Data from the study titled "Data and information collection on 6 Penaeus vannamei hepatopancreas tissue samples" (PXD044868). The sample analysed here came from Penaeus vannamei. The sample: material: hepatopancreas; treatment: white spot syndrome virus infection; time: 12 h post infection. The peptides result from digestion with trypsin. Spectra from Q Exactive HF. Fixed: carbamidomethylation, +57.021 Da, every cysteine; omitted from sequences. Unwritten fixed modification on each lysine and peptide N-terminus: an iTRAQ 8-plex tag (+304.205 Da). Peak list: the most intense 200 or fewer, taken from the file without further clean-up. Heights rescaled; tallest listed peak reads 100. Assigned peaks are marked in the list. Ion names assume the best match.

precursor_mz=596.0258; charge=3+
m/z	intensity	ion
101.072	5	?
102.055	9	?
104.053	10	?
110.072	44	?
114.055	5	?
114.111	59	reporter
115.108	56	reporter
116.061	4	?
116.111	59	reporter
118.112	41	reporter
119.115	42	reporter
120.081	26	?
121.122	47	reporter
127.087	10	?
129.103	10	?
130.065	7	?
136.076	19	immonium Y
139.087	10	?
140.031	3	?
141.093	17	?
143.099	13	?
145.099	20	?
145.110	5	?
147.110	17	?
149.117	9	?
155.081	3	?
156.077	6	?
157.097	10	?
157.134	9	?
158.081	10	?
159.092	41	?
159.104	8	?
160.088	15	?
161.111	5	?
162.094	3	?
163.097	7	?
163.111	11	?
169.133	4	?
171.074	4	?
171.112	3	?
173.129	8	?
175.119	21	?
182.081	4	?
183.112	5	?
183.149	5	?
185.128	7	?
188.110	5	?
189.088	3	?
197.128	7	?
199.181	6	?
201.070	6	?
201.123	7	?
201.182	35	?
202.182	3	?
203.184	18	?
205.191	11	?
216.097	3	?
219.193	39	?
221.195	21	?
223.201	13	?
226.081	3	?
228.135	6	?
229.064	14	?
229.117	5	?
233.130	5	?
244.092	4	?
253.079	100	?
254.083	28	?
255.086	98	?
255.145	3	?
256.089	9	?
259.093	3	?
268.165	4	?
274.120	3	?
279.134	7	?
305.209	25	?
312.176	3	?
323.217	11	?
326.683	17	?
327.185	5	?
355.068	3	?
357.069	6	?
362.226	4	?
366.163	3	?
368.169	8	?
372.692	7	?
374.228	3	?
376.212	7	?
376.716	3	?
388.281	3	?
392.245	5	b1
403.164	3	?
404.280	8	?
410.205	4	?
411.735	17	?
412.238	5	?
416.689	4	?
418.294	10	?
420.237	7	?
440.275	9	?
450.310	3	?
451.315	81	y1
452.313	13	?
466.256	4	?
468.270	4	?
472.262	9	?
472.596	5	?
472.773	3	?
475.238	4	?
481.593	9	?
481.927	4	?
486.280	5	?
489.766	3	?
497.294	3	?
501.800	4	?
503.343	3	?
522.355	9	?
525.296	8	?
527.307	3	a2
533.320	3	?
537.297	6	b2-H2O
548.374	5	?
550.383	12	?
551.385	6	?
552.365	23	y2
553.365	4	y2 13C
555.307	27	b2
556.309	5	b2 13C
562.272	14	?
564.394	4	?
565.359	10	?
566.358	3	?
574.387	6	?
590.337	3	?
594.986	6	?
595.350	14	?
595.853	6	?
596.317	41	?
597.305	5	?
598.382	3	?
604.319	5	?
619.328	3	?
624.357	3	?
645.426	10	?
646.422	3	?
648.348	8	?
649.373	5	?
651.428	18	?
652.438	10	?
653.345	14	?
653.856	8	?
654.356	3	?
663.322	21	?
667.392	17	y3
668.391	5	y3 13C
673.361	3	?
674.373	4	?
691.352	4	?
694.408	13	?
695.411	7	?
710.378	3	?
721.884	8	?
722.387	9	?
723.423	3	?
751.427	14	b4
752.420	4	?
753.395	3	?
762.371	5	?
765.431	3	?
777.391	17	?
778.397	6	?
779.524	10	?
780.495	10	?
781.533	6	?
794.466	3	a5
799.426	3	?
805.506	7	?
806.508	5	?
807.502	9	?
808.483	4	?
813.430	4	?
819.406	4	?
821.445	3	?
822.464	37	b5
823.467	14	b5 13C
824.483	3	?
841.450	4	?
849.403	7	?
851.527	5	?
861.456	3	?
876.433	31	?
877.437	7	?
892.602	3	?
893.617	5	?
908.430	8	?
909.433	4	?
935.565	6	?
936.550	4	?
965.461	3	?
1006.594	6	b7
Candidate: SYPVAIALDTK (prob. 99%)
Modifications: only the fixed ones
Calculated mass: 1785.0498 Da
Intensity explained: 26%